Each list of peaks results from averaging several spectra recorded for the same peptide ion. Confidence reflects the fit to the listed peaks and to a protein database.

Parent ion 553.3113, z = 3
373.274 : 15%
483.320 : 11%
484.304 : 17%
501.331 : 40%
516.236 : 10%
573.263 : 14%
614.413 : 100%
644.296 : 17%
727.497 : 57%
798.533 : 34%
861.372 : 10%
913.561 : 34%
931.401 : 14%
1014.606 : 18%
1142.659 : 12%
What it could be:
1. AIAMEGATDALIQLIK (high)
Elemental formula: C73H128N18O23S | Residues the ladder does not order: A1-E5, L14-K16
Ion assignments: y5 = 614.413; y6 = 727.497; y4 = 501.331; y7 = 798.533; y8 = 913.561; y9 = 1014.606; y4-NH3 = 484.304; b7 = 644.296; y3 = 373.274; b6 = 573.263; b10 = 931.401; y11 = 1142.659; y4-H2O = 483.320; b5 = 516.236

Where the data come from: Sample source (organism): Zea mays. Precursor fragmentation: CID.